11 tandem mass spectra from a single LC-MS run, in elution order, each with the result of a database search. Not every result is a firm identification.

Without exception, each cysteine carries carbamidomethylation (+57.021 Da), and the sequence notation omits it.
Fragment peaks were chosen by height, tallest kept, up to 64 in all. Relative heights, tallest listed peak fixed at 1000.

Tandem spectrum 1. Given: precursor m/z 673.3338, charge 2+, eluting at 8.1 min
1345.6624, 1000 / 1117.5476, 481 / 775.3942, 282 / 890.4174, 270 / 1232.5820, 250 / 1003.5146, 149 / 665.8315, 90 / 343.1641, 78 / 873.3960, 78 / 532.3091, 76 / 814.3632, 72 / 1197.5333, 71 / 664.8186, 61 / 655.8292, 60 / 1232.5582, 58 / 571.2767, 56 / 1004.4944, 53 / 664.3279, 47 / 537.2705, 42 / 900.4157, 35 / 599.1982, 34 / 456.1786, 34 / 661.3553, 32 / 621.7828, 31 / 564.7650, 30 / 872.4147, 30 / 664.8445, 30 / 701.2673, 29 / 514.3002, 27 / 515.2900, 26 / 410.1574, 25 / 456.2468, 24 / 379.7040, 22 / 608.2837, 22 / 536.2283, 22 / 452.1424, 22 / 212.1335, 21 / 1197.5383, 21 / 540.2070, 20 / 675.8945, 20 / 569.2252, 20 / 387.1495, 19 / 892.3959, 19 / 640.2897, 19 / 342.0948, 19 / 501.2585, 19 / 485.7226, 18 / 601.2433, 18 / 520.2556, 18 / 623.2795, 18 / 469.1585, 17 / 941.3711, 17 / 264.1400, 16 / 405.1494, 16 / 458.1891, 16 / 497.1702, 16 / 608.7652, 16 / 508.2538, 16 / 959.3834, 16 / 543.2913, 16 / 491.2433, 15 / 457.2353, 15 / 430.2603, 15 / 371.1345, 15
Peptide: LDNIDNEQEKK 99%
Elemental formula: C55H92N16O23
Monoisotopic mass: 1344.6521 Da
Explained intensity: 73%
Fragment ions: b3 (343.1641), b4 (456.2468), int DNID (458.1891), y4-H2O (514.3002), y4-NH3 (515.2900), y4 (532.3091), b5 (571.2767), y10-NH3++ (608.2837), y5 (661.3553), prec-H2O++ (664.3279), prec-NH3++ (664.8186), y6 (775.3942), b7 (814.3632), y7-H2O (872.4147), y7-NH3 (873.3960), y7 (890.4174), y8 (1003.5146), y9 (1117.5476), y10 (1232.5820), prec (1345.6624)

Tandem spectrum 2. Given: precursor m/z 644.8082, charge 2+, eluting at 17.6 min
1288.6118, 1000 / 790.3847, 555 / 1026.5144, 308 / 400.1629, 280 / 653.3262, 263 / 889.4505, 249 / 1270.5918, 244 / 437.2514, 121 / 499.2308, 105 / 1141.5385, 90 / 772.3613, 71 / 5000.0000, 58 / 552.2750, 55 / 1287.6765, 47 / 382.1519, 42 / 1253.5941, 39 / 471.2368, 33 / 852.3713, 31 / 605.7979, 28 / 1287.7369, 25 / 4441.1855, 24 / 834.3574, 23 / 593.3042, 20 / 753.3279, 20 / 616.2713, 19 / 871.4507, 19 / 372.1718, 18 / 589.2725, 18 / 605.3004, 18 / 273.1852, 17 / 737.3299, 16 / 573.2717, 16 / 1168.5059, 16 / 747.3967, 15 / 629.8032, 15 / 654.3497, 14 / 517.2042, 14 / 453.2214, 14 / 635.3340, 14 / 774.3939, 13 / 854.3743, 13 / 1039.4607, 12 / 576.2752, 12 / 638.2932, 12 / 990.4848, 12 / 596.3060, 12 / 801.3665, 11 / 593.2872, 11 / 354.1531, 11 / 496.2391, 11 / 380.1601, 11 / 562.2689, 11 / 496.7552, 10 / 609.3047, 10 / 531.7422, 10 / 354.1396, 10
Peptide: FDHVHTDYVR 99%
Elemental formula: C58H81N17O17
Monoisotopic mass: 1287.5996 Da
Explained intensity: 78%
Fragment ions: int HTD (354.1396), a3 (372.1718), b3-H2O (382.1519), b3 (400.1629), y3 (437.2514), a4 (471.2368), b4 (499.2308), int HTDY (517.2042), y4 (552.2750), y9-H2O++ (562.2689), y5 (653.3262), b6 (737.3299), y6 (790.3847), b7-H2O (834.3574), b7 (852.3713), y7-H2O (871.4507), y7 (889.4505), y8 (1026.5144), y9 (1141.5385), prec (1288.6118)

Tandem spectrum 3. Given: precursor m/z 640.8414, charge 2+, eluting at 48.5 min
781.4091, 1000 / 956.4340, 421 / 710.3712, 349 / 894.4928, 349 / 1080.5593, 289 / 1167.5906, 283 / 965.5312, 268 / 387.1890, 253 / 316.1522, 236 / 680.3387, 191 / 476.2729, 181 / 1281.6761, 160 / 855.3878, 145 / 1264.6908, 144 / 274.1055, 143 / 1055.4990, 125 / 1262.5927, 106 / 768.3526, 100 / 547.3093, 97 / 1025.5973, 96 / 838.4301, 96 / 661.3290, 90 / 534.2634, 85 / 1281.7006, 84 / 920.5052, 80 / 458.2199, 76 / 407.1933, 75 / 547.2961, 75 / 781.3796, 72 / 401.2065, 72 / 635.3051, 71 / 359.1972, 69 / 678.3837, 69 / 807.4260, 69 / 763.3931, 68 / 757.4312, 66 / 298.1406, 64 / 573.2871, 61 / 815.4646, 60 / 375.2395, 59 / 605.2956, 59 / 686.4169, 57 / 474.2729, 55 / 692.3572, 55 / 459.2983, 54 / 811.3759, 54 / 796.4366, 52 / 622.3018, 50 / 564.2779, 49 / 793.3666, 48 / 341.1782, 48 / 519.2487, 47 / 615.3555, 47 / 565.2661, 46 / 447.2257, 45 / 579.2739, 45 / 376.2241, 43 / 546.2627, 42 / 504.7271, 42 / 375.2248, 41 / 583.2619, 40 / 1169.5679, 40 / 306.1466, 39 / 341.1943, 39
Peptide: ISDALAYATLDK 99%
Elemental formula: C57H93N13O20
Monoisotopic mass: 1279.6660 Da
Explained intensity: 51%
Fragment ions: int SDA (274.1055), b3-H2O (298.1406), int AYA (306.1466), b3 (316.1522), y3 (375.2248), b4 (387.1890), int ATLD (401.2065), int AYAT (407.1933), y4 (476.2729), y5 (547.3093), y6-H2O (692.3572), y6 (710.3712), y7-H2O (763.3931), y7 (781.4091), y8 (894.4928), y9 (965.5312), y10 (1080.5593), y11 (1167.5906)

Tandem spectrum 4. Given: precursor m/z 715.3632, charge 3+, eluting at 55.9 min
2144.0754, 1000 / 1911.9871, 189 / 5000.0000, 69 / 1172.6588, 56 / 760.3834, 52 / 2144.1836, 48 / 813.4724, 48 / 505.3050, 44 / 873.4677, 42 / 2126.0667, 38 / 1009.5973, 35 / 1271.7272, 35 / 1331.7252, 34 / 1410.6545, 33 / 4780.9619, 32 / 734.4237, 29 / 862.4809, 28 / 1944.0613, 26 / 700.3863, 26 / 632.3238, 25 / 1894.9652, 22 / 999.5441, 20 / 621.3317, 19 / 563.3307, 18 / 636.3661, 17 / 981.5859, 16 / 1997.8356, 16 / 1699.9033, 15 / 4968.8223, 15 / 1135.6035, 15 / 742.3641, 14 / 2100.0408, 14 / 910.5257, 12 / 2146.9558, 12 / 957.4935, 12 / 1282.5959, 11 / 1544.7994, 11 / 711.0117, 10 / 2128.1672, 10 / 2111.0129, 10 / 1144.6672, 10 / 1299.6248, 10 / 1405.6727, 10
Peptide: TMPDRPAFQTHQLDFLAR 90%
Elemental formula: C95H146N28O27S
Monoisotopic mass: 2143.0633 Da
Explained intensity: 62%
Fragment ions: y5 (621.3317), y6 (734.4237), y7 (862.4809), y8 (999.5441), b11 (1282.5959), b12 (1410.6545), y14 (1699.9033), y16-NH3 (1894.9652), y16 (1911.9871), prec (2144.0754)

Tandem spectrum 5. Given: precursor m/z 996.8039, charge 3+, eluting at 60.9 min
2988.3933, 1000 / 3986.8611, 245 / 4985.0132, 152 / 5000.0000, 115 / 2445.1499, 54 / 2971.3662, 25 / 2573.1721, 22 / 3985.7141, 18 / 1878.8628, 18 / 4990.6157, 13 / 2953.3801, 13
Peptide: LAGENMTGAHKPYWHQSMFWSDLGPK 60%
Fragment ions: y15 (1878.8628), prec (2988.3933)

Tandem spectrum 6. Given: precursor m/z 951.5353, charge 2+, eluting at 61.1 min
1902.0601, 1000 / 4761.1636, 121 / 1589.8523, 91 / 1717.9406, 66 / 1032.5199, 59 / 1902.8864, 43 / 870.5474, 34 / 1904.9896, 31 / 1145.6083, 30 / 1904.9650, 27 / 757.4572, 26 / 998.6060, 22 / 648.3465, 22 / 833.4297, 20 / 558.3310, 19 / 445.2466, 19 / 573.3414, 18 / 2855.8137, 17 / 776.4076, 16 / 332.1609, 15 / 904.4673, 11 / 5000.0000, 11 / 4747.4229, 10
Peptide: ALKPSFLIGAAGQGPAFTR 90%
Elemental formula: C88H140N24O23
Monoisotopic mass: 1901.0523 Da
Explained intensity: 84%
Fragment ions: int PSF (332.1609), int PSFL (445.2466), int PSFLI (558.3310), y6 (648.3465), b7 (757.4572), y7 (776.4076), y8 (833.4297), b8 (870.5474), y9 (904.4673), b10 (998.6060), y11 (1032.5199), y12 (1145.6083), y16 (1589.8523), y17 (1717.9406), prec (1902.0601)

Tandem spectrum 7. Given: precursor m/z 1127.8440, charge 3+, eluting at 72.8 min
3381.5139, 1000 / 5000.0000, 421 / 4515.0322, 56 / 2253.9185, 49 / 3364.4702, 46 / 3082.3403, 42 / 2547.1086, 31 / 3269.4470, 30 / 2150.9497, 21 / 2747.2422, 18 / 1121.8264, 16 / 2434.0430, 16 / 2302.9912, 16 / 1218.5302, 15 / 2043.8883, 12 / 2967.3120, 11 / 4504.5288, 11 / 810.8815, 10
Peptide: LWDGYSLLMMQGNDHGYHQDLGSAGSCLQK 90%
Elemental formula: C145H217N41O47S3
Monoisotopic mass: 3380.5013 Da
Explained intensity: 63%
Fragment ions: y15++ (810.8815), prec-H2O+++ (1121.8264), y19 (2043.8883), y21 (2302.9912), y22 (2434.0430), y23 (2547.1086), y27 (2967.3120), y28 (3082.3403), prec (3381.5139)

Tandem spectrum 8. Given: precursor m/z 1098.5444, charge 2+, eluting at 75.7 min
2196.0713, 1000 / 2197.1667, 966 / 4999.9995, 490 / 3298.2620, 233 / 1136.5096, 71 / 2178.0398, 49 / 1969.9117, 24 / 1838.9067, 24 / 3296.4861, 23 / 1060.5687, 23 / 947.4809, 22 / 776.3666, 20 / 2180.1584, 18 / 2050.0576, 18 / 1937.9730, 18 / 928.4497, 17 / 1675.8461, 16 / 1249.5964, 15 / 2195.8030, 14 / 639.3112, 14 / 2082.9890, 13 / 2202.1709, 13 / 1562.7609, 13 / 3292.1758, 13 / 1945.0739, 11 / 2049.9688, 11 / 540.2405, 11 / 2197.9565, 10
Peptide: ILDVSNSFALPFDEEDKEK 90%
Elemental formula: C98H150N22O35
Monoisotopic mass: 2195.0634 Da
Explained intensity: 37%
Fragment ions: b9 (947.4809), b10 (1060.5687), y9 (1136.5096), y10 (1249.5964), y17 (1969.9117), b18 (2049.9688), y18 (2082.9890), prec (2196.0713)
Likely interfering peptide: HDSSIVHQETFAPILYVLK (2+), giving b5 (540.2405), b6 (639.3112), b7 (776.3666), b14 (1562.7609), b15 (1675.8461), b16 (1838.9067), b17 (1937.9730), y17 (1945.0739)

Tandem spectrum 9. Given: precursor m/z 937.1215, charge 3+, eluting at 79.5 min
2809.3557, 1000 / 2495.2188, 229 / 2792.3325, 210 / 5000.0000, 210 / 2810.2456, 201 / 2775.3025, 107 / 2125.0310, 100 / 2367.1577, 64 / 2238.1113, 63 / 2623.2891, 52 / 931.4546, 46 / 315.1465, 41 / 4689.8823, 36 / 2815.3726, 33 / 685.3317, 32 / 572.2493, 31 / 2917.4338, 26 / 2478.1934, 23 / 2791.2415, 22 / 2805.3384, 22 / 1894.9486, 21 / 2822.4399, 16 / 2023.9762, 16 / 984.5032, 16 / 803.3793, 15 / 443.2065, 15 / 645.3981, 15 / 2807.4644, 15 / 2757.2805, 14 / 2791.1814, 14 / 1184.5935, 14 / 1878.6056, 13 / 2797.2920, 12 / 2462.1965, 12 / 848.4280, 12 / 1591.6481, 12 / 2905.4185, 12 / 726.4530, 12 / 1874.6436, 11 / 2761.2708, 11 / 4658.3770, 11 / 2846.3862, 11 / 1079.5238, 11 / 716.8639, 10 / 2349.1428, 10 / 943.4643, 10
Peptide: WQQEITETVFDTVNQETDKIEQK 90%
Elemental formula: C122H189N31O45
Monoisotopic mass: 2808.3454 Da
Explained intensity: 61%
Fragment ions: b2 (315.1465), b3 (443.2065), b4 (572.2493), y5 (645.3981), b5 (685.3317), y12++ (716.8639), prec-NH3+++ (931.4546), y16 (1894.9486), y17 (2023.9762), y18 (2125.0310), y19 (2238.1113), y20-H2O (2349.1428), y20 (2367.1577), y21-NH3 (2478.1934), y21 (2495.2188), y22 (2623.2891), prec (2809.3557)

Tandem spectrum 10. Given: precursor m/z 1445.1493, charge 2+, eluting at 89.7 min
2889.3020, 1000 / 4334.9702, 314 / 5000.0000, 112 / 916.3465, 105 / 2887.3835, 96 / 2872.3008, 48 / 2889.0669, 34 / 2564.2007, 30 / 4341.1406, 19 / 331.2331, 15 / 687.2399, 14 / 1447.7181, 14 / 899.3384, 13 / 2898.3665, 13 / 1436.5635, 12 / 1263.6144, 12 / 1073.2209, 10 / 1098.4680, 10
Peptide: ESQMDNPNPQWLADSSWDNITELAK 60%
Fragment ions: y3 (331.2331), b6-H2O (687.2399), b8 (916.3465), y11 (1263.6144), prec (2889.3020)

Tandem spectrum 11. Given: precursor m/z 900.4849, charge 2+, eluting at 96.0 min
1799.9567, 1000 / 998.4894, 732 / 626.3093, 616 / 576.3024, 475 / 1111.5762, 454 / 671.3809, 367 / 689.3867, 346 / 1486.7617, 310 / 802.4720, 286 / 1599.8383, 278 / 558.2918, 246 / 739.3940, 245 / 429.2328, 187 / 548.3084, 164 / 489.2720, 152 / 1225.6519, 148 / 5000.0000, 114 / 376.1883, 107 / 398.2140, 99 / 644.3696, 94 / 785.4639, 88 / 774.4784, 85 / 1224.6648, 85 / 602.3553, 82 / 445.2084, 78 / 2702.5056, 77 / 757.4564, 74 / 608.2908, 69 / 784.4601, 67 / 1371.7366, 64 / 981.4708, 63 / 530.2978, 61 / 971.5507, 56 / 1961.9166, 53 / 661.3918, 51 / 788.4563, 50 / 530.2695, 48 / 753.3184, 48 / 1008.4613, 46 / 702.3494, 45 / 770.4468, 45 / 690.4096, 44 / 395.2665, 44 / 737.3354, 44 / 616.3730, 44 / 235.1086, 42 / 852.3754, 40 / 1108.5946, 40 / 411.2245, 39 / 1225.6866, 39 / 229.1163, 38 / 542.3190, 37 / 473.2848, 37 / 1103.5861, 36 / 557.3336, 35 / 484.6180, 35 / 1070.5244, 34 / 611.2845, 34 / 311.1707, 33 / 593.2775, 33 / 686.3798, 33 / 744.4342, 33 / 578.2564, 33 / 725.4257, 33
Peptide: SILDFLLVCLPMHNK 99%
Elemental formula: C82H134N20O21S2
Monoisotopic mass: 1798.9474 Da
Explained intensity: 76%
Fragment ions: int LD (229.1163), int LDF (376.1883), y3 (398.2140), b4-H2O (411.2245), b4 (429.2328), int ILDF (489.2720), a5 (548.3084), b5-H2O (558.2918), b5 (576.3024), y5 (626.3093), a6 (661.3918), b6-H2O (671.3809), b6 (689.3867), y6 (739.3940), a7 (774.4784), b7-H2O (784.4601), b7 (802.4720), y8-NH3 (981.4708), y8 (998.4894), y9 (1111.5762), y10 (1224.6648), y11 (1371.7366), y12 (1486.7617), y13 (1599.8383), prec (1799.9567)

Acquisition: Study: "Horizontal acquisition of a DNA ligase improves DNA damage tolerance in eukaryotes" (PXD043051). Organism of origin: Adineta vaga. The sample: material: whole animal soluble protein extract. Protease for the digest: trypsin. Instrument = timsTOF Pro.